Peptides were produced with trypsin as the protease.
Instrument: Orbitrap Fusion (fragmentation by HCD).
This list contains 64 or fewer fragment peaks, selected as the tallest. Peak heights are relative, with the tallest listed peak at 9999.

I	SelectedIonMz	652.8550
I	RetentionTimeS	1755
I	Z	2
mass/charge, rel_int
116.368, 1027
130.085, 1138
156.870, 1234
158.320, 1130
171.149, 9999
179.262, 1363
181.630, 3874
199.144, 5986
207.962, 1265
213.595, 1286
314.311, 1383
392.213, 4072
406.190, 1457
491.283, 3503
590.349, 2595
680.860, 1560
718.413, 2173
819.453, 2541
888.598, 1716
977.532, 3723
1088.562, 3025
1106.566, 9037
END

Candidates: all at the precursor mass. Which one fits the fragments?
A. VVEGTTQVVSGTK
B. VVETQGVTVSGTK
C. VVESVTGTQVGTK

Answer: A, VVEGTTQVVSGTK. Tally of matched b and y ions: 8 for A, 5 for B and 3 for C.

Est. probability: 99%
What each peak is: y1-NH3 = 130.085 | a2 = 171.149 | b2 = 199.144 | y4 = 392.213 | y5 = 491.283 | y6 = 590.349 | y7 = 718.413 | y8 = 819.453 | y10 = 977.532 | y11-H2O = 1088.562 | y11 = 1106.566